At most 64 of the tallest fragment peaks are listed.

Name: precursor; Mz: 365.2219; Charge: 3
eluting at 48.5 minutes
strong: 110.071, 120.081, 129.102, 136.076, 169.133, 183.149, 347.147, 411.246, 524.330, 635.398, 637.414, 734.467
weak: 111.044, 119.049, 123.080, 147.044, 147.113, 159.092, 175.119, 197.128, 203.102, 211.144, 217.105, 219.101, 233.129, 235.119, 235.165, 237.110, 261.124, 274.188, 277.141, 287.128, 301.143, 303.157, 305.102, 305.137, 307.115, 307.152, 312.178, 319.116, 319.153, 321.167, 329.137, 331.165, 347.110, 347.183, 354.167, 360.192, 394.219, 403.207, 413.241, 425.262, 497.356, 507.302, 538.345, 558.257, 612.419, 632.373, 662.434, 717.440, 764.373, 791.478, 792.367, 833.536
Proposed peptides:
  YPVPLIHRV (99%)
Modifications: none; Formula: C53H84N14O11; Matched intensity: 60%; Bonds covered: 6 of 8; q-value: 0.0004; Protein: Kinesin-like protein KIF1B (KIF1B, O60333); Location: 985-993; Taxon: Homo sapiens; Measured neutral mass: 1092.644 Da
Ion assignments: 110.071 H immonium, 136.076 Y immonium, 169.133 internal PV-CO, 183.149 internal PL-CO, 197.128 internal PV, 211.144 internal PL, 233.129 a2, 261.124 b2, 274.188 y2, 360.192 b3, 394.219 y3-NH3, 411.246 y3, 507.302 y4-NH3, 524.330 y4, 637.414 y5, 717.440 y6-NH3, 734.467 y6, 833.536 y7

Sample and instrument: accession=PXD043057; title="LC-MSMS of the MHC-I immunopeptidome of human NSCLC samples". In terms of species, the sample is from Homo sapiens. Recorded for this sample: material: lung tumor tissue; clinical group: non-small cell lung carcinoma; extract: MHC class I immunoprecipitation (W6/32), eluted peptides. Sample preparation did not include digestion with a protease. The mass spectrometer was orbitrap.